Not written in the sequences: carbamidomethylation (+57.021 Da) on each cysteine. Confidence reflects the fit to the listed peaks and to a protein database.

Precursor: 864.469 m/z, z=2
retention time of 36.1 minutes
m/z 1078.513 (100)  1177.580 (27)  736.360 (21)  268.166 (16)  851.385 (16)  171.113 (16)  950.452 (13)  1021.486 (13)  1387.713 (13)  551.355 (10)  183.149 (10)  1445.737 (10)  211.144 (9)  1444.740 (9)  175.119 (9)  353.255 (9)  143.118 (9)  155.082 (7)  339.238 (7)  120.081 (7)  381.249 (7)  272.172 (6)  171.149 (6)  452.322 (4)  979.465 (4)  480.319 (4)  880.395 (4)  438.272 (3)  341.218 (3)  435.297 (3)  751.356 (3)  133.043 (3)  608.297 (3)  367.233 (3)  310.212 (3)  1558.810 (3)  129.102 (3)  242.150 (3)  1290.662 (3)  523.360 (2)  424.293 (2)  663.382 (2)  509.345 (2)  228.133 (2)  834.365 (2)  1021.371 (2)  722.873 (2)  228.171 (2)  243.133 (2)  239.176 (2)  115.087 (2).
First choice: AVLGPLVGAVDQGTSSTR (prob. 99%)
Formula: C73H126N22O26
Theoretical neutral mass: 1726.9214 Da
Intensity explained: 80%
Bonds covered: 12 of 17
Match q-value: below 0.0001
Measured neutral mass: 1726.923 Da
Annotation:
| m/z | ion |
|---|---|
| 143.118 | a2 |
| 155.082 | int. GP |
| 171.113 | b2 |
| 175.119 | y1 |
| 183.149 | int. PL-CO |
| 211.144 | int. PL |
| 228.133 | int. VGA |
| 268.166 | int. LGP |
| 310.212 | int. PLV |
| 341.218 | b4 |
| 367.233 | int. VLGP |
| 381.249 | int. LGPL |
| 438.272 | b5 |
| 523.360 | a6 |
| 551.355 | b6 |
| 608.297 | y6 |
| 722.873 | y15^2 |
| 736.360 | y7 |
| 834.365 | y8-NH3 |
| 851.385 | y8 |
| 950.452 | y9 |
| 1021.486 | y10 |
| 1078.513 | y11 |
| 1177.580 | y12 |
| 1290.662 | y13 |
| 1387.713 | y14 |
| 1444.740 | y15 |
| 1445.737 | y15 M+1 |

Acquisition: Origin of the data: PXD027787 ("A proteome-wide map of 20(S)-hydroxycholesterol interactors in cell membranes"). The origin of the sample is Mus musculus. The sample: strain: NIH3T3; material: cell lysate; extract: biotinylated 20(S)-hydroxycholesterol probe pulldown. The protein sample was treated with trypsin for digestion. The fragments were produced by HCD.